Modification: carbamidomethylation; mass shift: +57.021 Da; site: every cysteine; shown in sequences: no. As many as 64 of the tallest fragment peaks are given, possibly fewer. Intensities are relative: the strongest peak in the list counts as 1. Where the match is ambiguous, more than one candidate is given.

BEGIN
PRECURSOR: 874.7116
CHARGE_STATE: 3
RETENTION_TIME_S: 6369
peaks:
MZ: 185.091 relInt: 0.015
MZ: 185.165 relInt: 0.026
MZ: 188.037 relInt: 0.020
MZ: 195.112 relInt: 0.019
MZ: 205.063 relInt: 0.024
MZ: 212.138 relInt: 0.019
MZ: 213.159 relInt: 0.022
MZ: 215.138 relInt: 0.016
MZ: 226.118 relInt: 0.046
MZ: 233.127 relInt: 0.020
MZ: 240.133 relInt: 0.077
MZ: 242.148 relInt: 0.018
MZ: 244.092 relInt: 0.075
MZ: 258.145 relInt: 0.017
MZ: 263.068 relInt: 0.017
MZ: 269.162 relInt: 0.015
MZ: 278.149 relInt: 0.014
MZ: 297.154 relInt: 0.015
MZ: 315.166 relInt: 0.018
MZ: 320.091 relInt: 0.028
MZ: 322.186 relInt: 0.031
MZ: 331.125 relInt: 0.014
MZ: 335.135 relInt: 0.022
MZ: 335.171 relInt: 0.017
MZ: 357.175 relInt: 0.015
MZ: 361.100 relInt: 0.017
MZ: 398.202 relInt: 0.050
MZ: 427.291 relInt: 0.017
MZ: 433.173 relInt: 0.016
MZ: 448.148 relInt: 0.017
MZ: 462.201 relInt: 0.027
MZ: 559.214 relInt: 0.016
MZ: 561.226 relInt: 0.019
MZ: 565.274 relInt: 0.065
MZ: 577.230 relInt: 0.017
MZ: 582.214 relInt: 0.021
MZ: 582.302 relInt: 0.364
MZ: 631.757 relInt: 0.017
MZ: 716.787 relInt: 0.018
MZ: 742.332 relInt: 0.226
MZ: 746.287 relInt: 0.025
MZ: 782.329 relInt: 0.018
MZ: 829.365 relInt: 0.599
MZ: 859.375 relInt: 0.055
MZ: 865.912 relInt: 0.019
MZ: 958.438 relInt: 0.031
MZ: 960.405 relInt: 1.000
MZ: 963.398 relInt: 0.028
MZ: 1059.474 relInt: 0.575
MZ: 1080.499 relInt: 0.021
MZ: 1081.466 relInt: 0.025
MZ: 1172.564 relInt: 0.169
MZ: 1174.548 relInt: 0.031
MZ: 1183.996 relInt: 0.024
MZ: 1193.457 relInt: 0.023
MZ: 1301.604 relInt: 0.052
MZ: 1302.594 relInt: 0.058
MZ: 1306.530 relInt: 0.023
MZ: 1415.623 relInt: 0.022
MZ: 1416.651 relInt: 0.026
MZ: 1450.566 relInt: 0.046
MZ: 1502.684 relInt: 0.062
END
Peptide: GSLGM(+15.99)DQGDDKSNELVMSCPYFR, probability 99%
Mods: oxidation on M5 | Calculated mass: 2621.1196 Da | Precursor mass error: -2.5 ppm | Cleavages seen: 14 of 22 | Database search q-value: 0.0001 | Protein match: Signal-induced proliferation-associated 1-like protein 1 (Sipa1l1, Q8C0T5) | Neutral mass: 2621.113 Da | Order taken from the database: G1-L3, Q7-K11, P20-Y21, F22-R23
Fragment annotation: {"y2 +FR": 322.186, "y4 +PY": 582.302, "y5 +C": 742.332, "y6 +S": 829.365, "y7 +M": 960.405, "y8 +V": 1059.474, "y9 +L": 1172.564, "y10 +E": 1301.604, "y11 +N": 1415.623, "y12 +S": 1502.684, "b3 +GSL": 258.145, "b4 +G": 315.166, "b5 +M(+15.99)": 462.201, "b6 +D": 577.230, "b14": 1450.566, "b15^2 +L": 782.329, "y4-NH3": 565.274, "b3-H2O": 240.133, "b4-H2O": 297.154, "b5-CH4SO": 398.202, "b6-H2O": 559.214, "b14-H2O^2": 716.787, "internal LV-CO": 185.165, "internal GM(+15.99)": 205.063, "internal LV": 213.159, "internal DQ": 244.092, "internal M(+15.99)D": 263.068, "internal GM(+15.99)D": 320.091, "internal SNE": 331.125, "internal NEL": 357.175, "internal LGM(+15.99)D": 433.173, "internal GM(+15.99)DQ": 448.148}

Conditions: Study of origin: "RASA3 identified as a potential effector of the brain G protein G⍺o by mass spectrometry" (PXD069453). Sample origin: Mus musculus. Recorded for this sample: material: whole brain lysate immunoprecipitate; treatment: control IgG IP; extract: gel plug in-gel tryptic digest. The peptides result from digestion with trypsin. Instrument | Q Exactive Plus.